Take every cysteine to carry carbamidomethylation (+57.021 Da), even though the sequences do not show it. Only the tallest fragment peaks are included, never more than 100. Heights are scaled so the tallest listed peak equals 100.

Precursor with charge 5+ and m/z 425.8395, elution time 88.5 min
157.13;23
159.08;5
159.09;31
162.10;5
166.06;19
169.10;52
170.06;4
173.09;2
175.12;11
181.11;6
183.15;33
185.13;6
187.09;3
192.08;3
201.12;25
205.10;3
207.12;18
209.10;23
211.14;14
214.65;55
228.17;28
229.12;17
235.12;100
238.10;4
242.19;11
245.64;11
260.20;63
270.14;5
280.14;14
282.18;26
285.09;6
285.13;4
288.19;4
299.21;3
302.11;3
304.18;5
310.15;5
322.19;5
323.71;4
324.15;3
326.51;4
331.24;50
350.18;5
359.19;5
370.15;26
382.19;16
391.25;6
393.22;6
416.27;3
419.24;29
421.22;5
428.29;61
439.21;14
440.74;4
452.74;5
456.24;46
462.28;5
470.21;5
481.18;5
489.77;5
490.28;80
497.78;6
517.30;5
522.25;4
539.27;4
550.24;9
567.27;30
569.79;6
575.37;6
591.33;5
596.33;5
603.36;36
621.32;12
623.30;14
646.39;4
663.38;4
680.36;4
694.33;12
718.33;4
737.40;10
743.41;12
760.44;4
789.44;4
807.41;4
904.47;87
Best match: VKPIAHAIWDPHFGQPAIK, 0.90
Precursor error: -1.0 ppm | Share of listed intensity explained: 45% | Bond coverage: 7 of 18 | Measured neutral mass: 2124.161 Da
Interpreted peaks: y2 (260.20); y3 (331.24); y4 (428.29); y4++ (214.65); y7 (760.44); y9++ (497.78); b2 (228.17); b6++ (323.71); y2-H2O (242.19); y7-NH3 (743.41); y8-NH3++ (440.74); b2-NH3 (211.14); AHA internal (280.14); PIA internal (282.18); IAH internal (322.19); PHF internal (382.19); IAHA internal (393.22); PIAH internal (419.24); PHFG internal (439.21); HFGQ internal (470.21); PIAHA internal (490.28); PHFGQ internal (567.27); PIAHAI internal (603.36); imm. W (159.09)

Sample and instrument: Peptides were generated by digestion with trypsin. Source instrument: Q Exactive.